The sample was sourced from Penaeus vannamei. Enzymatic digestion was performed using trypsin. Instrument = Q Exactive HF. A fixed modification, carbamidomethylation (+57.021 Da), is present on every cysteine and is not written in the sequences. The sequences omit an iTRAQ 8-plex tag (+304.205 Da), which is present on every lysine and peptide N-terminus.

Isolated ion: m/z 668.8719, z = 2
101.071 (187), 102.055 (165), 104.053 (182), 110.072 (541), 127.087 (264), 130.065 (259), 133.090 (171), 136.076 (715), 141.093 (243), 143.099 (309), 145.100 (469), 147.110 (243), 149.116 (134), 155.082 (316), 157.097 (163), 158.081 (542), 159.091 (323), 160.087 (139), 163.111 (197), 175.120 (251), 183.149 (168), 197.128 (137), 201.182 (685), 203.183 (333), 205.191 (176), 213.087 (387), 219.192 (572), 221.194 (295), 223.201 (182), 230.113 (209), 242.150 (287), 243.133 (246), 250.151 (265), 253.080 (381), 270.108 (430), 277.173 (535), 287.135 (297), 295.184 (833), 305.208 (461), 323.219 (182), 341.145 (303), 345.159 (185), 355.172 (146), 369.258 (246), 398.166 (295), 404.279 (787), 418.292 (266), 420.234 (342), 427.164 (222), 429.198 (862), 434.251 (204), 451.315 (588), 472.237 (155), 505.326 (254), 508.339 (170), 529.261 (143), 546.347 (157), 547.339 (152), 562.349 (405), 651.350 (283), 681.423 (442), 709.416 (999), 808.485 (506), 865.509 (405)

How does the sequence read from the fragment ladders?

A neutral mass of 1335.729 Da follows from the precursor at m/z 668.8719 with charge 2+.

b ions read from the N-terminal end; the starting point is a proton (1.007):
b1 404.279: +403.272 = V with the terminal +304.21
b2 505.326: +101.047 = T
b3 562.349: +57.023 = G
b4 709.416: +147.067 = F
b5 808.485: +99.069 = V
b6 865.509: +57.024 = G
Last b ion to MH+ minus water: 453.22 = unidentified residues

Putting the steps together: VTGFVG(453.22 Da). This is not a full sequence.

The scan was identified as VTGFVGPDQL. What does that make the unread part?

PDQL weighs 453.222, for the gap of 453.22.
Peptide mass: 1335.734 Da (calculated).

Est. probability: 99%
Assignments: 472.237 y(4) | 529.261 y(5) | 404.279 b(1) | 505.326 b(2) | 562.349 b(3) | 709.416 b(4) | 808.485 b(5) | 865.509 b(6) | 242.150 y(2)-H2O | 243.133 y(2)-NH3 | 681.423 a(4) | 101.071 imm(Q)